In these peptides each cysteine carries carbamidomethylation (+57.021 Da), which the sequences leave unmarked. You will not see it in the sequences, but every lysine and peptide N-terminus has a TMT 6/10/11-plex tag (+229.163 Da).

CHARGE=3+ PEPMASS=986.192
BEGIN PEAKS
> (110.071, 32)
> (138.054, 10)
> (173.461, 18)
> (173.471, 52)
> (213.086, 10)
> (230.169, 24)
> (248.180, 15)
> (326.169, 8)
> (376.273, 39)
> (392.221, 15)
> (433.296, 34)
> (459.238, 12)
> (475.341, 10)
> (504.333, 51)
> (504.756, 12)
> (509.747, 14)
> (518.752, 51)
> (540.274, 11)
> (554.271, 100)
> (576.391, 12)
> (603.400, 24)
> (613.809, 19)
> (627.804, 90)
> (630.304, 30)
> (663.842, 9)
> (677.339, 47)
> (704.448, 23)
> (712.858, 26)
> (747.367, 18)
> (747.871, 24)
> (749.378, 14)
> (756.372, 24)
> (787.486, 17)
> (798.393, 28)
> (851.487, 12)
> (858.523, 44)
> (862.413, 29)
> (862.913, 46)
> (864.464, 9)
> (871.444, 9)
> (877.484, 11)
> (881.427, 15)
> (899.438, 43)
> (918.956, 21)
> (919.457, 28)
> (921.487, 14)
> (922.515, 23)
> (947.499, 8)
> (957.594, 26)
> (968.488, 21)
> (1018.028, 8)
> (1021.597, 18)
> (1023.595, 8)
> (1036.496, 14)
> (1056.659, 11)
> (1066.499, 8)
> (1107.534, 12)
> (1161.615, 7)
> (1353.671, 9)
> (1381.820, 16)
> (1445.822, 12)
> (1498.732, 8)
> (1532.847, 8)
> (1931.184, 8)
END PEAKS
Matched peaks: {"554.271": "b9^2", "627.804": "b10^2", "518.752": "b8^2", "504.333": "y3", "677.339": "b11^2", "862.913": "b15^2 13C", "858.523": "y7-64", "899.438": "b7", "376.273": "y1", "433.296": "y2", "110.071": "imm H", "630.304": "b4", "862.413": "b15^2", "919.457": "b16^2 13C", "798.393": "b6", "712.858": "b12^2", "957.594": "y8-64", "747.871": "b13-18^2 13C", "603.400": "y4", "230.169": "whole tag", "756.372": "b13^2", "704.448": "y5", "922.515": "y7", "968.488": "b17^2", "918.956": "b16^2", "747.367": "b13-18^2", "1021.597": "y8", "787.486": "y6-64", "1381.820": "y12-64", "881.427": "b7-18", "1036.496": "b8", "509.747": "b8-18^2", "459.238": "b2", "851.487": "y6", "1445.822": "y12", "1107.534": "b9", "1056.659": "y9-64", "213.086": "internal PD", "871.444": "a7", "1353.671": "b11", "1018.028": "b18^2", "326.169": "internal PDI", "1532.847": "y13"}
Leading candidate: NDGNPATHAFVASPDIVVAM[+15.9949]TVAGK
Confidence: 99%
Calculated mass: 2955.5530 Da | Explained intensity: 80% | Cleavages seen: 20 of 24 | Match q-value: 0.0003 | Precursor neutral mass: 2955.554 Da

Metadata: Sampled organism(s): Thermochaetoides thermophila. Conditions of this sample: strain: CGMCC 3.17990; material: mycelium; medium: CCM medium; time: 3 days growth; temperature: 30, 50 and 55 °C mixed in one TMT set; fraction: 11. For digestion, trypsin was used. Mass spectrometer Q Exactive Plus, fragmentation HCD.